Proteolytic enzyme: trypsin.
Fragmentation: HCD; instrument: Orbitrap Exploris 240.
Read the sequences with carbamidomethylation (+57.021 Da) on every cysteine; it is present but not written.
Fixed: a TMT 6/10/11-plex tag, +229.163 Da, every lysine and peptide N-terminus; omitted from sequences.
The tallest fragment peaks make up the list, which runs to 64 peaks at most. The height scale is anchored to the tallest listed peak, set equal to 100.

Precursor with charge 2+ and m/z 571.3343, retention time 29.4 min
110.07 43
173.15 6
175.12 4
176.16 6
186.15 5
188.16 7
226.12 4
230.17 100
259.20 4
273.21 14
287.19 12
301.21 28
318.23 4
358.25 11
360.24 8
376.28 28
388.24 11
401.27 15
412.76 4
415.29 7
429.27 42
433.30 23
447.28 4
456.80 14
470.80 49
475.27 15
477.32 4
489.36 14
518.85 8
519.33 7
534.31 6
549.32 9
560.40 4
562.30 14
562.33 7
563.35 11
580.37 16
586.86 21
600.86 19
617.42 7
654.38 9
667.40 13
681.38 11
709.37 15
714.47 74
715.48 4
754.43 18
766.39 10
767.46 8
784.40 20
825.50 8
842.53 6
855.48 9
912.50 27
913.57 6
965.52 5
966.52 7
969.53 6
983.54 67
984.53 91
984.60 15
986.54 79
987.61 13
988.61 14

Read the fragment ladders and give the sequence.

Given a precursor m/z of 571.3343 and a charge of 2+, the neutral mass equals 1140.654 Da.

y series (read from the C-terminus; start 19.018, water plus a proton):
y1 376.28: +357.26 = K(+229.16)
y2 433.30: +57.02 = G
y3 580.37: +147.07 = F
y4 667.40: +87.03 = S
y5 754.43: +87.03 = S
y6 855.48: +101.05 = T
Step from the last y ion to MH+: 286.18 = G with the terminal +229.16

Take a proton (1.007) as the start and read the b series from the N-terminus:
b1 287.19: +286.18 = G with the terminal +229.16
b2 388.24: +101.05 = T
b3 475.27: +87.03 = S
b4 562.30: +87.03 = S
b5 709.37: +147.07 = F
b6 766.39: +57.02 = G
The whole peptide (MH+ - H2O) lies 357.26 above the last b ion, matching K(+229.16)

For the matched peptide, GTSSFGK, the calculated mass is 1140.654 Da.

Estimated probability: 99%
Ions assigned: 230.17: intact tag | 259.20: a1 | 287.19: b1 | 360.24: a2 | 376.28: y1 | 388.24: b2 | 415.29: y2-18 | 433.30: y2 | 447.28: a3 | 475.27: b3 | 534.31: a4 | 562.30: b4 | 562.33: precursor-18^2+ | 580.37: y3 | 667.40: y4 | 681.38: a5 | 709.37: b5 | 754.43: y5 | 766.39: b6 | 855.48: y6
Further peaks fit a co-eluting peptide: AQPGALK, charge 2, m/z 571.87; its peaks: 429.27: b2 | 489.36: y2 | 560.40: y3 | 617.42: y4 | 654.38: b5 | 714.47: y5 | 767.46: b6 | 842.53: y6